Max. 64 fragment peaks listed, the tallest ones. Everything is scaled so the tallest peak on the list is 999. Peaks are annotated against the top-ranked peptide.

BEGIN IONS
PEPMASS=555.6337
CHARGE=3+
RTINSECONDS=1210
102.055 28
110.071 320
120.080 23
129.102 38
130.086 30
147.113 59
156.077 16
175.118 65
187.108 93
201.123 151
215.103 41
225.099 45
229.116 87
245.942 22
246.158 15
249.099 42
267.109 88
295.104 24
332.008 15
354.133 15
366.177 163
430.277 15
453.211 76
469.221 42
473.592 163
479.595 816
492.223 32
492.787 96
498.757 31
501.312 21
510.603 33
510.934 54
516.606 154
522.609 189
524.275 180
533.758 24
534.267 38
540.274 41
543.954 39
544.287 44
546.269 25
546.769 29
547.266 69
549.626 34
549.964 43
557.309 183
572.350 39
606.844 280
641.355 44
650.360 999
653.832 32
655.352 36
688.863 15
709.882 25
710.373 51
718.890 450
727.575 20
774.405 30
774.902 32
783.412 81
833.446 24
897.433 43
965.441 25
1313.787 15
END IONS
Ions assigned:
175.118 → y1
246.158 → y2
430.277 → y4
501.312 → y5
572.350 → y6
492.787 → y10^2
557.309 → y11^2
606.844 → y12^2
650.360 → y13^2
718.890 → y14^2
479.595 → y14^3
783.412 → y15^2
522.609 → y15^3
229.116 → b2
366.177 → b3
453.211 → b4
469.221 → b9^2
547.266 → b10^2
653.832 → b13^2
710.373 → b14^2
641.355 → y13-H2O^2
709.882 → y14-H2O^2
774.405 → y15-H2O^2
774.902 → y15-NH3^2
534.267 → b5-H2O
201.123 → a2
549.626 → prec-H2O^3
549.964 → prec-NH3^3
187.108 → SV internal
225.099 → HS internal
249.099 → EH-H2O internal
267.109 → EH internal
102.055 → imm E
110.071 → imm H
Likeliest peptide: VEHSVEGAQRAAAIAR [firm]
Formula: C69H117N25O23 | Calculated monoisotopic mass: 1663.8754 Da | Error: +2.3 ppm | Cleavages seen: 13 of 15 | Source protein: Junctophilin-2 (JPH2, Q9BR39) | Residues: 366-381 | Precursor neutral mass: 1663.879 Da

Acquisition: Species: Homo sapiens. The proteins underwent trypsin digestion. Fragmentation | HCD.